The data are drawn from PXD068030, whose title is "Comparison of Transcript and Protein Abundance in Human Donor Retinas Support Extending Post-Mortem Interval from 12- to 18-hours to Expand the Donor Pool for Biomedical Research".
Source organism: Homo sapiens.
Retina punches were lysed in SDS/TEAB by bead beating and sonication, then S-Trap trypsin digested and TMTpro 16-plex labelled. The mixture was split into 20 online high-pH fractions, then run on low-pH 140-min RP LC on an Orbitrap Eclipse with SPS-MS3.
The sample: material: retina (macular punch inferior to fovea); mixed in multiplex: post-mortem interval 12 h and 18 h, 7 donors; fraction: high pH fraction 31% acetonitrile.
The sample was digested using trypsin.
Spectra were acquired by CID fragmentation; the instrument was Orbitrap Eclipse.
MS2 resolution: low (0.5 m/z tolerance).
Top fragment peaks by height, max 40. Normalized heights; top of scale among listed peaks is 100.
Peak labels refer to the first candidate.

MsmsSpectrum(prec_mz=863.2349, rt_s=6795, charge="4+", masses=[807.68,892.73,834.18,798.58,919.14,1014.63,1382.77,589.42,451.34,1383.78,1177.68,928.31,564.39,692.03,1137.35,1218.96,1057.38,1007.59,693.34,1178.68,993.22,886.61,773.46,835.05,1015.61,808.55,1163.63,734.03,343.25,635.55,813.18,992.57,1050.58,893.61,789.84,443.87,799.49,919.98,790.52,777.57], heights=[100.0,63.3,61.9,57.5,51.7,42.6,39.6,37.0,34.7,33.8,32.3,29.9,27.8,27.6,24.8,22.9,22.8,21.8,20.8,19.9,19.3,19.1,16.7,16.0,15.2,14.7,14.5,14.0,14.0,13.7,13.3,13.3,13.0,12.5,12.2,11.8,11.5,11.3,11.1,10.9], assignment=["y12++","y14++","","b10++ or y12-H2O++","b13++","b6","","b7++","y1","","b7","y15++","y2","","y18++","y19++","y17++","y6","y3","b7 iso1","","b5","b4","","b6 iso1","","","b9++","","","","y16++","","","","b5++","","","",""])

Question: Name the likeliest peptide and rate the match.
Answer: [+304.2071]-LLNQLQYC[+57.0215]EEAGIPLVAIIGEQELK[+304.2071]
Confidence: 99%

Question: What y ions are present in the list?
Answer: y1, y2, y3, y6, y12, y14, y15, y16, y17, y18 and y19.

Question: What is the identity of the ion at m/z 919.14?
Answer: The peak at m/z 919.14 is the ion b13++, which here means the first 13 residues (LLNQLQYCEEAGI), charge 2+.

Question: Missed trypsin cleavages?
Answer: No missed cleavages.

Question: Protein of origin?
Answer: Histidine--tRNA ligase, cytoplasmic (HARS1, P12081), residues 448 to 472.